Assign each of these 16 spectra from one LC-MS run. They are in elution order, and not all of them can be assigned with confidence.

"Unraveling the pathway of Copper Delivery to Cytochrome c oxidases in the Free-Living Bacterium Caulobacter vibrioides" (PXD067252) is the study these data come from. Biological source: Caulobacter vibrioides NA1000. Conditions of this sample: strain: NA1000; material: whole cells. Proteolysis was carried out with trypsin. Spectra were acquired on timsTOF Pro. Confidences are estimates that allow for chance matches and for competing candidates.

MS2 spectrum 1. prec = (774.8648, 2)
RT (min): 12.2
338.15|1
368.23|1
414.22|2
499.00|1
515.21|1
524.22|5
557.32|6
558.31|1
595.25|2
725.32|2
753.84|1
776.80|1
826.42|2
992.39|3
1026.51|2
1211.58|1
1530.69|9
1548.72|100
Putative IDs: {"HAEADAQPGDERPR": "90%"}
Calculated monoisotopic mass: 1547.7077 Da
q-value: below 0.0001
Organism: Caulobacter vibrioides
Precursor neutral mass: 1547.715 Da
Order taken from the database: H1-E3, A4-D5, P8-D10, E11-R14
Interpreted peaks: 557.32 -> y4; 826.42 -> y7 +PGD; 1211.58 -> y11; 338.15 -> b3 +HAE; 524.22 -> b5 +AD; 595.25 -> b6 +A; 992.39 -> b10; 1548.72 -> parent

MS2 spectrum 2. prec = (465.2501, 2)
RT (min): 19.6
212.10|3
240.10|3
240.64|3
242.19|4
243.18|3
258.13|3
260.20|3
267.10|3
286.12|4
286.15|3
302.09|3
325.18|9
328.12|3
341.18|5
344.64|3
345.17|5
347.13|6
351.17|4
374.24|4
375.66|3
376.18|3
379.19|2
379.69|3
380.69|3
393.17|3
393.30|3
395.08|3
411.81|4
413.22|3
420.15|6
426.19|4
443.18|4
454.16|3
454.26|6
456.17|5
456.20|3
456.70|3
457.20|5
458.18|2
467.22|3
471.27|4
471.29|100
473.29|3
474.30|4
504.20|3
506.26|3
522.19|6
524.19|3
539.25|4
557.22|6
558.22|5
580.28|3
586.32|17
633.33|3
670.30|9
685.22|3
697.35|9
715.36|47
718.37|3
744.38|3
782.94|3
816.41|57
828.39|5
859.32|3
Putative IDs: {"LTEDPNIK": "99%"}
Calculated monoisotopic mass: 928.4866 Da
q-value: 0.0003
Organism: Caulobacter vibrioides
Precursor neutral mass: 928.486 Da
Order taken from the database: I7-K8
Interpreted peaks: 260.20 -> y2 +IK; 374.24 -> y3 +N; 471.29 -> y4 +P; 586.32 -> y5 +D; 715.36 -> y6 +E; 816.41 -> y7 +T; 670.30 -> b6; 242.19 -> y2-H2O; 454.26 -> y4-NH3; 697.35 -> y6-H2O; 443.18 -> int(TEDP); 456.17 -> int(EDPN)

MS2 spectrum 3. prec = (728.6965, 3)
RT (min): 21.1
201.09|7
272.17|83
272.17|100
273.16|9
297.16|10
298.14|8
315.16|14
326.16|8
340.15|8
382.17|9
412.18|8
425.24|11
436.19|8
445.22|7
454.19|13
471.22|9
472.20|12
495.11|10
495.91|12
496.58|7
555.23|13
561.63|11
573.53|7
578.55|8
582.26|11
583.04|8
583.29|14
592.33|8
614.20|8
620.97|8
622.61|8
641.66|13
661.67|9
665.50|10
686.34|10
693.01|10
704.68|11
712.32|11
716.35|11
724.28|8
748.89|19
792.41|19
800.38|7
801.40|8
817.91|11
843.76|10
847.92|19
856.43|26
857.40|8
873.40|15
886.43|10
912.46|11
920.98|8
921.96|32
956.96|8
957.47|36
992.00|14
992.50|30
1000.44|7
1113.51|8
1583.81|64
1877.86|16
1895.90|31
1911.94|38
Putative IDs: {"AEAAEQSAQNLNSGTKPVDPR selected as M+1": "90%"}
Calculated monoisotopic mass: 2182.0614 Da
Precursor neutral mass: 2183.068 Da (M+1 peak)
Order taken from the database: A8-N10, N12-D19, P20-R21
Interpreted peaks: 272.17 -> y2 +PR; 592.33 -> y11²⁺; 748.89 -> y14²⁺ +AQN; 1583.81 -> y15 +S; 792.41 -> y15²⁺; 856.43 -> y16²⁺ +Q; 920.98 -> y17²⁺ +E; 1911.94 -> y18 +A; 992.00 -> y19²⁺ +A; 704.68 -> y20³⁺ +E; 201.09 -> b2 +AE; 472.20 -> b5 +AAE; 1000.44 -> b10; 1113.51 -> b11 +L; 847.92 -> y16-NH3²⁺; 912.46 -> y17-NH3²⁺; 454.19 -> b5-H2O; 582.26 -> b6-H2O; 992.50 -> y19²⁺+i

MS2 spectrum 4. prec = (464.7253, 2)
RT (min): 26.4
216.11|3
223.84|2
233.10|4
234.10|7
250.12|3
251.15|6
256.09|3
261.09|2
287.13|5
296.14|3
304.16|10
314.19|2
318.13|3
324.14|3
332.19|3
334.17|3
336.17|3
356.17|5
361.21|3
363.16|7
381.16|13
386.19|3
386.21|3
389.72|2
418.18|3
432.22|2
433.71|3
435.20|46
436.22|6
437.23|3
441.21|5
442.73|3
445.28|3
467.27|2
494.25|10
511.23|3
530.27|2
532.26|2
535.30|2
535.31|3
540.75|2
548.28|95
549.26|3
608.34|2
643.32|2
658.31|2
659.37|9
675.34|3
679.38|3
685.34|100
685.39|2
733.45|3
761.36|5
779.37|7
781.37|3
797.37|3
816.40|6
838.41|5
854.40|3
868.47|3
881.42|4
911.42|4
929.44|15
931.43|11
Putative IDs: {"GWHLMER": "99%"}
Calculated monoisotopic mass: 927.4385 Da
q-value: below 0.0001
Organism: Caulobacter vibrioides
Precursor neutral mass: 927.436 Da
Order taken from the database: E6-R7
Interpreted peaks: 304.16 -> y2 +ER; 435.20 -> y3 +M; 548.28 -> y4 +L; 685.34 -> y5 +H; 436.22 -> y6²⁺ +W; 381.16 -> b3 +GWH; 494.25 -> b4 +L; 287.13 -> y2-NH3; 418.18 -> y3-NH3; 530.27 -> y4-H2O; 334.17 -> y5-H2O²⁺; 854.40 -> y6-NH3; 363.16 -> b3-H2O; 216.11 -> a2; 233.10 -> int(ME-CO); 251.15 -> int(HL); 261.09 -> int(ME); 324.14 -> int(WH); 437.23 -> int(WHL)

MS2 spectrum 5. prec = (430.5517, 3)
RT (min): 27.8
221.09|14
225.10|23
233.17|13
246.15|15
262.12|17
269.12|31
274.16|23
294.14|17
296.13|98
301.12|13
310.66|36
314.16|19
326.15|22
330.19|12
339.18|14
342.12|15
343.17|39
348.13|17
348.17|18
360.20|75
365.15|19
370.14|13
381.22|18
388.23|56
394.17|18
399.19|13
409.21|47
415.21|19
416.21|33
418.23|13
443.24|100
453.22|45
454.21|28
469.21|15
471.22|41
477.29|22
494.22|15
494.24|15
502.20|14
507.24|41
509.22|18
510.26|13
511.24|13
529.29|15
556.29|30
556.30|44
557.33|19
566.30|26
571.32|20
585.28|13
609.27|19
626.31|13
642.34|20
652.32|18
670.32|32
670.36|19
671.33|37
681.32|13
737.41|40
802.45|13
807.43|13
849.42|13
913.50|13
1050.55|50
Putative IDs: {"ASHLFNLM[+15.9949]NAR": "99%"}
Calculated monoisotopic mass: 1288.6346 Da
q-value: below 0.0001
Organism: Caulobacter vibrioides
Precursor neutral mass: 1288.633 Da
Order taken from the database: A1-S2, A10-R11
Interpreted peaks: 246.15 -> y2 +AR; 360.20 -> y3 +N; 507.24 -> y4 +M[+15.9949]; 310.66 -> y5²⁺ +L; 566.30 -> y9²⁺; 296.13 -> b3 +ASH; 409.21 -> b4 +L; 556.29 -> b5 +F; 670.32 -> b6 +N; 343.17 -> y3-NH3; 670.36 -> y6-CH4SO; 652.32 -> b6-H2O; 381.22 -> a4

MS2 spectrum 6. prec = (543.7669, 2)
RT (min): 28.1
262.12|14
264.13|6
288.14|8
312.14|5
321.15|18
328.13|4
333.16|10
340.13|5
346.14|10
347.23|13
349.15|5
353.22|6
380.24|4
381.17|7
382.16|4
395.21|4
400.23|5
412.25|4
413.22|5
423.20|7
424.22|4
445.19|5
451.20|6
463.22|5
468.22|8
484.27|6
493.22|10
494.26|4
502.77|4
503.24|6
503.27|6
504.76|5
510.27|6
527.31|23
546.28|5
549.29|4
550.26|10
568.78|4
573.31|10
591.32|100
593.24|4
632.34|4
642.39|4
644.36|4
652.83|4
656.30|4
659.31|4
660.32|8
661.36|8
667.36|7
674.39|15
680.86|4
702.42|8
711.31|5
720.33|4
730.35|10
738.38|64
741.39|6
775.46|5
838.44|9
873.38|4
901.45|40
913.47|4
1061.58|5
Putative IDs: {"GGAYFPM[+15.9949]TVK": "99%"}
Calculated monoisotopic mass: 1085.5216 Da
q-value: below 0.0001
Organism: Caulobacter vibrioides
Precursor neutral mass: 1085.519 Da
Order taken from the database: G1-A3, T8-K10
Interpreted peaks: 347.23 -> y3 +TVK; 494.26 -> y4 +M[+15.9949]; 591.32 -> y5 +P; 738.38 -> y6 +F; 901.45 -> y7 +Y; 349.15 -> b4; 527.31 -> y5-CH4SO; 573.31 -> y5-H2O; 674.39 -> y6-CH4SO; 328.13 -> int(PM[+15.9949]T-H2O); 346.14 -> int(PM[+15.9949]T)

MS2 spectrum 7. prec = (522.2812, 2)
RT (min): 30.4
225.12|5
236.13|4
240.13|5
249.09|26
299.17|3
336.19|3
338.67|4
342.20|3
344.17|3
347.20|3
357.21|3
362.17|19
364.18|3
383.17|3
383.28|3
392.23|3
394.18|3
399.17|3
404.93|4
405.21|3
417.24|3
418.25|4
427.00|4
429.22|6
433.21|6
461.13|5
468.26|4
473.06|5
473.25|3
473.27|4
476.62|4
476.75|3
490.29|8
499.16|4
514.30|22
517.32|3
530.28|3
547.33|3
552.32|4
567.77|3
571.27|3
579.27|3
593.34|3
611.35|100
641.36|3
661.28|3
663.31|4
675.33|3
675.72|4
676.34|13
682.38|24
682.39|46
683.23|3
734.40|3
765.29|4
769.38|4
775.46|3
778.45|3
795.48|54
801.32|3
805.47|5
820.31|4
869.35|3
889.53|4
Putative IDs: {"TM[+15.9949]LAPPELR": "99%"}
Calculated monoisotopic mass: 1042.5481 Da
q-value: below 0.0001
Organism: Caulobacter vibrioides
Precursor neutral mass: 1042.548 Da
Order taken from the database: T1-M2, P6-R9
Interpreted peaks: 514.30 -> y4; 611.35 -> y5 +P; 682.39 -> y6 +A; 795.48 -> y7 +L; 249.09 -> b2 +TM[+15.9949]; 362.17 -> b3 +L; 433.21 -> b4 +A; 593.34 -> y5-H2O; 778.45 -> y7-NH3; 344.17 -> b3-H2O; 429.22 -> int(M[+15.9949]LAP)

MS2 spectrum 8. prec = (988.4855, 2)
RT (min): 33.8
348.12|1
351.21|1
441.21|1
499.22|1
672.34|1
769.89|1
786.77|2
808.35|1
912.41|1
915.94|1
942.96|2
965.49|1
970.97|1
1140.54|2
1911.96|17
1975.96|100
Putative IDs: {"VMRPGEPPTVEAAEAM[+15.9949]FK": "60%"}
Precursor neutral mass: 1974.956 Da
Interpreted peaks: 441.21 -> y3 +M[+15.9949]FK; 912.41 -> y8; 965.49 -> b9; 1975.96 -> parent

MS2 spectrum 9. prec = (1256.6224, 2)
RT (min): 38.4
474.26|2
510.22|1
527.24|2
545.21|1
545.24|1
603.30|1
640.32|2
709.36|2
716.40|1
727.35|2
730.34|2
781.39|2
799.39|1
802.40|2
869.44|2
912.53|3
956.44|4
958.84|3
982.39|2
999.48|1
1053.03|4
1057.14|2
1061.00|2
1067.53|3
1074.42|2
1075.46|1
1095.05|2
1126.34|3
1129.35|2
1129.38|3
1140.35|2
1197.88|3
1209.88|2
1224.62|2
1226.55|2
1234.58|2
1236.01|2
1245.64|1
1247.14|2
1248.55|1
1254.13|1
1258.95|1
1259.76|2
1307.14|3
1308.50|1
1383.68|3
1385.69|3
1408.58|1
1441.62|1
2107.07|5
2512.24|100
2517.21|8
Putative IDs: {"TPEQALSAAAQAM[+15.9949]GQEPVIEADLR": "90%"}
Calculated monoisotopic mass: 2511.2275 Da
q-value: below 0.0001
Organism: Caulobacter vibrioides
Precursor neutral mass: 2511.230 Da
Order taken from the database: T1-A5, A10-E16, P17-V18, A21-R24
Interpreted peaks: 474.26 -> y4; 603.30 -> y5 +E; 716.40 -> y6 +I; 912.53 -> y8 +PV; 527.24 -> b5; 640.32 -> b6 +L; 727.35 -> b7 +S; 869.44 -> b9 +AA; 510.22 -> b5-NH3; 709.36 -> b7-H2O; 1224.62 -> parent-CH4SO²⁺

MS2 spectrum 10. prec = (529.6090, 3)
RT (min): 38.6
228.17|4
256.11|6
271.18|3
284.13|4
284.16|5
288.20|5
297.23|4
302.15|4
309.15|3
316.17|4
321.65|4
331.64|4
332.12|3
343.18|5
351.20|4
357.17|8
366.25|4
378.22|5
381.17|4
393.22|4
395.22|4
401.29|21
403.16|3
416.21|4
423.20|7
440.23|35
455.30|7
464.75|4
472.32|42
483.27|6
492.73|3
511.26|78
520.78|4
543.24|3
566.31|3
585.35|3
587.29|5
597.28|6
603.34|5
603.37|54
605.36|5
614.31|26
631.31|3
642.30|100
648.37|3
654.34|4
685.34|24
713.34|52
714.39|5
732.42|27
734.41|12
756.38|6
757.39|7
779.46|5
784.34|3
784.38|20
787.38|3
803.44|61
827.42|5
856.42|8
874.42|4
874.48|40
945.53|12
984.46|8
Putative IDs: {"RAPDAMAAAEMALIR": "99%"}
Calculated monoisotopic mass: 1585.8069 Da
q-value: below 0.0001
Organism: Caulobacter vibrioides
Precursor neutral mass: 1585.805 Da
Order taken from the database: R1-D4, I14-R15
Interpreted peaks: 288.20 -> y2 +IR; 401.29 -> y3 +L; 472.32 -> y4 +A; 603.37 -> y5 +M; 732.42 -> y6 +E; 803.44 -> y7 +A; 874.48 -> y8 +A; 440.23 -> b4; 511.26 -> b5 +A; 642.30 -> b6 +M; 321.65 -> b6²⁺; 713.34 -> b7 +A; 784.38 -> b8 +A; 984.46 -> b10 +AE; 492.73 -> b10²⁺; 271.18 -> y2-NH3; 455.30 -> y4-NH3; 714.39 -> y6-H2O; 393.22 -> y7-H2O²⁺; 464.75 -> y9-NH3²⁺; 423.20 -> b4-NH3; 483.27 -> a5; 614.31 -> a6; 685.34 -> a7; 756.38 -> a8; 284.13 -> int(APD); 316.17 -> int(MAL); 403.16 -> int(AAEM)

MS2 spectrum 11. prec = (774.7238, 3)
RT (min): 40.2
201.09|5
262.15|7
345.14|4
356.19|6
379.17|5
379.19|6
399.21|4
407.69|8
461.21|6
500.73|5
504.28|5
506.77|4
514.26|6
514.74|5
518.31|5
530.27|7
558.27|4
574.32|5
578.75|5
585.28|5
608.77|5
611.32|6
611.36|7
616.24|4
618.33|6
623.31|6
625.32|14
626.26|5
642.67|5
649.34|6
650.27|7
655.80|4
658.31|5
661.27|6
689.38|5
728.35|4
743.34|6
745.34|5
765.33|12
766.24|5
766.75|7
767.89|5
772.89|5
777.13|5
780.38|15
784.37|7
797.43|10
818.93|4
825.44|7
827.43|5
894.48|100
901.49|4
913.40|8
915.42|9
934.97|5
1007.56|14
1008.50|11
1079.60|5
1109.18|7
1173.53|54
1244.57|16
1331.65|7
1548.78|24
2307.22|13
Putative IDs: {"VPQMAGAEEIM[+15.9949]AALPADLVHSR": "85%"}
Calculated monoisotopic mass: 2321.1508 Da
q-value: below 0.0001
Organism: Caulobacter vibrioides
Precursor neutral mass: 2321.150 Da
Order taken from the database: V1-E8, I10-M11, A16-D17, L18-V19, S21-R22
Interpreted peaks: 262.15 -> y2 +SR; 399.21 -> y3 +H; 611.36 -> y5 +LV; 797.43 -> y7 +AD; 894.48 -> y8 +P; 1007.56 -> y9 +L; 504.28 -> y9²⁺; 784.37 -> b8; 913.40 -> b9 +E; 1173.53 -> b11 +IM[+15.9949]; 1244.57 -> b12 +A; 201.09 -> int(AE); 461.21 -> int(EIM[+15.9949]A)

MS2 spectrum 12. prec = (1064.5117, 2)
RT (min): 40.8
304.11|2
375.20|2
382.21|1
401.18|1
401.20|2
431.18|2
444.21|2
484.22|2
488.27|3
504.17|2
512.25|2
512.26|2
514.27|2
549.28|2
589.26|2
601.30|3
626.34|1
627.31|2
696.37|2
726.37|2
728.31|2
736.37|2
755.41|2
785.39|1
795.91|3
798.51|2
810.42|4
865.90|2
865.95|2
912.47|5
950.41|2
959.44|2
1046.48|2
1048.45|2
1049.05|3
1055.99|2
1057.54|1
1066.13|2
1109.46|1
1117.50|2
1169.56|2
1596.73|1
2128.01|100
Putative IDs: {"LVWDSLDSDWTGQLHAER": "90%"}
Calculated monoisotopic mass: 2127.0021 Da
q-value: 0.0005
Organism: Caulobacter vibrioides
Precursor neutral mass: 2127.009 Da
Order taken from the database: L1-D4, L6-D9, W10-T11, G12-L14, A16-R18
Interpreted peaks: 375.20 -> y3 +AER; 512.26 -> y4 +H; 810.42 -> y7 +GQL; 549.28 -> y9²⁺ +WT; 514.27 -> b4; 601.30 -> b5 +S; 736.37 -> y6-NH3; 696.37 -> b6-H2O

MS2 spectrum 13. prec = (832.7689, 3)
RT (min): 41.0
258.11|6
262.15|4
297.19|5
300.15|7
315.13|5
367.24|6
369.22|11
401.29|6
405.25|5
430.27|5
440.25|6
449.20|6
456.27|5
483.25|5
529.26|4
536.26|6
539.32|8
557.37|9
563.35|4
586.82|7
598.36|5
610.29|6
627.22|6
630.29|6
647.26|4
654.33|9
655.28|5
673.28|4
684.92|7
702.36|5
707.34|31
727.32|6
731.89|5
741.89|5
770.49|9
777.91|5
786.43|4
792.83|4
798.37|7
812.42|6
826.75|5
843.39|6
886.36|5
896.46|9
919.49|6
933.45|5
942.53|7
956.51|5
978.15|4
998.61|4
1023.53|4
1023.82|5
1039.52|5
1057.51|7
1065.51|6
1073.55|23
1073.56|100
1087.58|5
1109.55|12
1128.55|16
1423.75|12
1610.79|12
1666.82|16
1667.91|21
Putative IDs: {"TLAGLAADESQAPVVPGLVTAGTDSR": "90%"}
Calculated monoisotopic mass: 2495.2867 Da
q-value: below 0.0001
Organism: Caulobacter vibrioides
Precursor neutral mass: 2495.285 Da
Order taken from the database: T1-A7, D8-Q11, P13-V14, P16-G17, L18-V19, T20-D24, S25-R26
Interpreted peaks: 262.15 -> y2 +SR; 707.34 -> y7; 919.49 -> y9 +LV; 1073.56 -> y11 +PG; 586.82 -> y12²⁺ +V; 598.36 -> b7; 1057.51 -> b11; 1128.55 -> b12 +A; 1423.75 -> b15 +PVV; 1039.52 -> b11-H2O; 258.11 -> int(AAD); 539.32 -> int(PGLVTA); 563.35 -> int(PVVPGL)

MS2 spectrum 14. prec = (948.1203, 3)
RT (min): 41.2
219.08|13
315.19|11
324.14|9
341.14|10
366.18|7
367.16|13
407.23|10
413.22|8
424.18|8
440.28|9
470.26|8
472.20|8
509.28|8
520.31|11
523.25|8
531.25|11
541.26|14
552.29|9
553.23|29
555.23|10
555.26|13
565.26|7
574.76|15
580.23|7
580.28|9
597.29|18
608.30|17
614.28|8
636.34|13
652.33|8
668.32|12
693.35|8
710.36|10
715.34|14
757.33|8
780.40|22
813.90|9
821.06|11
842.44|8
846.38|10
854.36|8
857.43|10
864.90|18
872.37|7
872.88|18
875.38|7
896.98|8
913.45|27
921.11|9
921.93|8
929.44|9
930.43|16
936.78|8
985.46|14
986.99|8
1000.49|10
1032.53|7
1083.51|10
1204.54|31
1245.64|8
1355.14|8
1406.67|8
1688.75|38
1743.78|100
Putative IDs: {"VMSPEDAAALIGPGETVGM[+15.9949]SGFTGSGYPK": "90%"}
Calculated monoisotopic mass: 2841.3201 Da
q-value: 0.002
Organism: Caulobacter vibrioides
Precursor neutral mass: 2841.339 Da
Order taken from the database: V1-L10, I11-V17, G18-M19, G21-T23, G24-G26, Y27-K29
Interpreted peaks: 407.23 -> y3 +YPK; 608.30 -> y6 +GSG; 913.45 -> y9 +GFT; 1000.49 -> y10 +S; 1204.54 -> y12 +GM[+15.9949]; 929.44 -> y19²⁺; 985.46 -> b10; 1083.51 -> y11-CH4SO; 565.26 -> y11-H2O²⁺; 854.36 -> b9-H2O

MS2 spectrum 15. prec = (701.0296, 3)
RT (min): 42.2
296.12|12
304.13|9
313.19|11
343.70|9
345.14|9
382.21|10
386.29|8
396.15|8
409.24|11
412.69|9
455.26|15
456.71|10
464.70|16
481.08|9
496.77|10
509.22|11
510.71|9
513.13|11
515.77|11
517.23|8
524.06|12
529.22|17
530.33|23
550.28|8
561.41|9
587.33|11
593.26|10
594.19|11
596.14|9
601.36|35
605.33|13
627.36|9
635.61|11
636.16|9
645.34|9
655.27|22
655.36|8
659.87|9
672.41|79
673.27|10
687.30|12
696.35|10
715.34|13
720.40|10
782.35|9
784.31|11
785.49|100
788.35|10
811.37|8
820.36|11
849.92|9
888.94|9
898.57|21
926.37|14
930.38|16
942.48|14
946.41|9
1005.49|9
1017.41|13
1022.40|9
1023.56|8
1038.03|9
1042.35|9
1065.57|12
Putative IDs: {"VSSPGGSDTASEQILAALQAAK": "90%"}
Calculated monoisotopic mass: 2100.0699 Da
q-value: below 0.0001
Organism: Caulobacter vibrioides
Precursor neutral mass: 2100.067 Da
Order taken from the database: V1-D8, A10-S11, E12-Q13, L18-K22
Interpreted peaks: 530.33 -> y5; 601.36 -> y6 +A; 672.41 -> y7 +A; 785.49 -> y8 +L; 898.57 -> y9 +I; 687.30 -> b8; 788.35 -> b9 +T; 946.41 -> b11 +AS; 345.14 -> int(SEQ)

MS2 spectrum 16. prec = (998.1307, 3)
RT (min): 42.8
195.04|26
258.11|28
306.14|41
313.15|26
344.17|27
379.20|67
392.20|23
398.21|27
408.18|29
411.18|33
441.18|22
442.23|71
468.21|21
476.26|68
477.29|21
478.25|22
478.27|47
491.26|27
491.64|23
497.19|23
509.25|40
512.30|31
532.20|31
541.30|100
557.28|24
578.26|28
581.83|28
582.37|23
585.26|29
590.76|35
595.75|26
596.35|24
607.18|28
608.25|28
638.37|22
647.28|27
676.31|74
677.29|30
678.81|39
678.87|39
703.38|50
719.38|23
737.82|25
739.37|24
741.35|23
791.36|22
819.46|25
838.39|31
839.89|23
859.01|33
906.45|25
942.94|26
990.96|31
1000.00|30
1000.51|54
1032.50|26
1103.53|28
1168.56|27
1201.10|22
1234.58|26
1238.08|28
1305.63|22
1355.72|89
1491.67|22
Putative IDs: {"QM[+15.9949]TVEADLNNGAQLGEAMADVDNLPTMK": "90%"}
Calculated monoisotopic mass: 2991.3624 Da
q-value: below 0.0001
Organism: Caulobacter vibrioides
Precursor neutral mass: 2991.370 Da
Order taken from the database: Q1-A6, D7-L14, G15-E16, D20-D22, N23-L24, T26-K28
Interpreted peaks: 379.20 -> y3 +TMK; 476.26 -> y4 +P; 703.38 -> y6 +NL; 1032.50 -> y9 +DVD; 1103.53 -> y10 +A; 1234.58 -> y11 +M; 1305.63 -> y12 +A; 1491.67 -> y14 +GE; 676.31 -> b6; 737.82 -> y14-NH3²⁺; 313.15 -> b3-CH4SO